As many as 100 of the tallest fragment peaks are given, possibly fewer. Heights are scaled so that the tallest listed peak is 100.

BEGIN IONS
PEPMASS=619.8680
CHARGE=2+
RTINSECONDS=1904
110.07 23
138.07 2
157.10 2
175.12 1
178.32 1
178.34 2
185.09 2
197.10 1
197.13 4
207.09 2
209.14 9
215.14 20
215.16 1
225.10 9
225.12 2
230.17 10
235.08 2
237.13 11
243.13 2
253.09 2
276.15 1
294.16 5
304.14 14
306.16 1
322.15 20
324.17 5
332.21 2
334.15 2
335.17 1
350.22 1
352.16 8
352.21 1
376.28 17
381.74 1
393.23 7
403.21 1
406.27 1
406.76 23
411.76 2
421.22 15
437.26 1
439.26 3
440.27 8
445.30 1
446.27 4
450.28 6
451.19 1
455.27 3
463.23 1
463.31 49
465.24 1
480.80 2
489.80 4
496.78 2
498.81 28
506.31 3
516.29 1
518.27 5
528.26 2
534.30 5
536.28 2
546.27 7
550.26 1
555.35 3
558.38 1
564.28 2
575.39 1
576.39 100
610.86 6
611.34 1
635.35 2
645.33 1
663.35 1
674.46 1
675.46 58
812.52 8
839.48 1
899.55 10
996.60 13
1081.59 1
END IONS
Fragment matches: {"376.28": "y1 +K(+229.16)", "463.31": "y2 +S", "576.39": "y3 +L", "675.46": "y4 +V", "812.52": "y5 +H", "406.76": "y5++", "899.55": "y6 +S", "450.28": "y6++", "996.60": "y7 +P", "498.81": "y7++", "555.35": "y8++ +I", "243.13": "b2 +EI", "564.28": "b5 +PSH", "663.35": "b6 +V", "445.30": "y2-H2O", "558.38": "y3-H2O", "489.80": "y7-H2O++", "225.12": "b2-H2O", "546.27": "b5-H2O", "215.14": "a2", "536.28": "a5", "635.35": "a6", "610.86": "p-H2O++", "157.10": "int PS-CO", "185.09": "int PS", "197.10": "int SH-CO", "207.09": "int SH-H2O", "209.14": "int HV-CO", "225.10": "int SH", "237.13": "int HV", "304.14": "int PSH-H2O", "306.16": "int SHV-H2O", "322.15": "int PSH", "324.17": "int SHV", "350.22": "int HVL", "421.22": "int PSHV", "534.30": "int PSHVL", "110.07": "imm(H)", "230.17": "intact tag"}
Candidate: EIPSHVLSK(+229.16) (0.99)
Chemical formula: C53[13C]4H96N13[15N]O16
Theoretical neutral mass: 1237.7233 Da
Explained intensity: 84%
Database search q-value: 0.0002
Precursor neutral mass: 1237.721 Da
Order not shown by the fragments: none

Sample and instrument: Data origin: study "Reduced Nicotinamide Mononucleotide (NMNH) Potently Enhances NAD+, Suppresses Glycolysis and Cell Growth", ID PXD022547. The biological material was derived from Homo sapiens. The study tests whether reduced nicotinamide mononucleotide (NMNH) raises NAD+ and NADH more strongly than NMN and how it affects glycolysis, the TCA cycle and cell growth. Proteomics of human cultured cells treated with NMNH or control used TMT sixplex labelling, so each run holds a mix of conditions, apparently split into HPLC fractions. The sample: material: cultured cells. The enzyme used for digestion was trypsin. Data were collected with HCD fragmentation on Orbitrap Fusion Lumos.